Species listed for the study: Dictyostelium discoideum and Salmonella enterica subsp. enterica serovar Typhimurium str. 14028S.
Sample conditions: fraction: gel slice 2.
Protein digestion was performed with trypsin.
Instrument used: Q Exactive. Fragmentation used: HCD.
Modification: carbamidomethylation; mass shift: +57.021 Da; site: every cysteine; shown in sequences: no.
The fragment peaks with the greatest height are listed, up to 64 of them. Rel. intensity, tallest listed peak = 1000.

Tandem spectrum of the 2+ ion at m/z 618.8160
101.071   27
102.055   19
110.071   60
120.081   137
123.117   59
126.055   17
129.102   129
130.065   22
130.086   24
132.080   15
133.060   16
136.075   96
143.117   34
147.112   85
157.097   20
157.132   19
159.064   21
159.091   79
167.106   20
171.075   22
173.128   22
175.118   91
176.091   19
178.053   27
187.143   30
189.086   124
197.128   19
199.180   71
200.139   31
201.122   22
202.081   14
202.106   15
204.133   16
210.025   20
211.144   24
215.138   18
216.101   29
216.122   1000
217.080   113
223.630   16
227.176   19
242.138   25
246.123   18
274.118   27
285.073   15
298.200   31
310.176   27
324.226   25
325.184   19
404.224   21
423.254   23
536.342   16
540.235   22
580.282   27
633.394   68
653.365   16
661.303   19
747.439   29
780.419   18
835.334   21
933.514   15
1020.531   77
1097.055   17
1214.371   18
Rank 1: SESWNPIIYK (99%)
Chemical formula: C58H85N13O17 | Calculated mass: 1235.6186 Da | Error: -1.0 ppm | Explained intensity: 30% | Protein match: Ras GTPase activation domain-containing protein (DDB_G0274211, Q8SSU4) | Position in protein: 1263-1272 | Species: Dictyostelium discoideum | Measured neutral mass: 1235.617 Da | Residues the ladder does not order: S1-E2
Assignments: 102.06 is imm E; 129.10 is y1-H2O; 130.09 is y1-NH3; 136.08 is imm Y; 147.11 is y1; 159.09 is imm W; 189.09 is a2; 217.08 is b2; 310.18 is y2; 324.23 is internal PII; 325.18 is internal NPI; 423.25 is y3; 536.34 is y4; 633.39 is y5; 747.44 is y6; 933.51 is y7; 1020.53 is y8